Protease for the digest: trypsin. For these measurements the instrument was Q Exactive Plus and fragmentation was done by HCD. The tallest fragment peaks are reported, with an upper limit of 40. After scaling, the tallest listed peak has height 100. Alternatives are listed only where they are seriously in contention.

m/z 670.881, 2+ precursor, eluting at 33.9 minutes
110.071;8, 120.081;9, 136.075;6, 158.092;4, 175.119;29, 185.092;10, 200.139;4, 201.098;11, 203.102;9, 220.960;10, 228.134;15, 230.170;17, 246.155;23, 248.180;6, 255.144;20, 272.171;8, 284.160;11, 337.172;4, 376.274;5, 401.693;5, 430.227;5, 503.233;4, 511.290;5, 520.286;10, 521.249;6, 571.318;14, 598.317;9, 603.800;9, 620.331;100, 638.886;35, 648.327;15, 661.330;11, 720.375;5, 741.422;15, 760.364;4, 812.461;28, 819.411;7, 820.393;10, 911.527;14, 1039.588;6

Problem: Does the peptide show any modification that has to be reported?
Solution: No modifications to list.

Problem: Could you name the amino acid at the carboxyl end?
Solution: Residue: arginine (R).

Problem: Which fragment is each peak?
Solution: y1 175.119; y2 246.155; y5 571.318; y7 741.422; y8 812.461; y9 911.527; y10 1039.588; b2 203.102; b4 430.227; y1-NH3 158.092; b2-H2O 185.092; b3-H2O 284.160; b5-H2O 511.290; int. VAG 228.134

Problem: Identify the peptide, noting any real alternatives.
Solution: {"TTVQVAGLPLDAR": 0.99}

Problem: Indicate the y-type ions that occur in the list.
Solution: y1, y2, y5, y7, y8, y9 and y10.

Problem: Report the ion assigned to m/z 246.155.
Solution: m/z: 246.155 | Ion: y2 | Description: the last 2 residues (AR), charge 1+

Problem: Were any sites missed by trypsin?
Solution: It has none.